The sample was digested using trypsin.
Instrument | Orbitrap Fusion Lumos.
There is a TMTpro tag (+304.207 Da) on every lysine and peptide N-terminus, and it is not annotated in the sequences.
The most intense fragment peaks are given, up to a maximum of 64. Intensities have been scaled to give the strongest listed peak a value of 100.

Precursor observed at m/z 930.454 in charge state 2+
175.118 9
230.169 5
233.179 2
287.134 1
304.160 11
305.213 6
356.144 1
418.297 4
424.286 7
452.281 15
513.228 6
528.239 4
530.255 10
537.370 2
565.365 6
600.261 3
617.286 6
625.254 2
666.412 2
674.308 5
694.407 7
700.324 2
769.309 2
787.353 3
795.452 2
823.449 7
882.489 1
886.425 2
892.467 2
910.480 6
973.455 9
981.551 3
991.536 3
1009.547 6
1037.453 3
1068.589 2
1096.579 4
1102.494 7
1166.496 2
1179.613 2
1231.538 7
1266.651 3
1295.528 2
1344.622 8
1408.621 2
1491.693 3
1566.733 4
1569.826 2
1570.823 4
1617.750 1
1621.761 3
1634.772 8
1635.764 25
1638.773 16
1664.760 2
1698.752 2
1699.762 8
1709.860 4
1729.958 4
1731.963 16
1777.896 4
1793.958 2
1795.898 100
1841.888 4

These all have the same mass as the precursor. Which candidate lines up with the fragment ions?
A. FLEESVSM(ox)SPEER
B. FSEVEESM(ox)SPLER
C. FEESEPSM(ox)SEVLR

It's A: FLEESVSM(ox)SPEER. Ion matches (b and y): 15 for A, 4 for B and 3 for C.

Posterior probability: 0.99
Peak assignments:
y1+	175.118
y2-NH3+	287.134
y2+	304.160
intact tag	305.213
internal PEE	356.144
a1+	424.286
b1+	452.281
y4-NH3+	513.228
y4+	530.255
a2+	537.370
b2+	565.365
y5-NH3+	600.261
y5+	617.286
a3+	666.412
b3+	694.407
y6-CH4SO+	700.324
y7-CH4SO+	787.353
a4+	795.452
b4+	823.449
a5+	882.489
y8-CH4SO+	886.425
b5-H2O+	892.467
b5+	910.480
y9-CH4SO+	973.455
a6+	981.551
b6-H2O+	991.536
b6+	1009.547
y9+	1037.453
a7+	1068.589
b7+	1096.579
y10-CH4SO+	1102.494
y10+	1166.496
b8-CH4SO+	1179.613
y11-CH4SO+	1231.538
b9-CH4SO+	1266.651
y11+	1295.528
y12-CH4SO+	1344.622
y12+	1408.621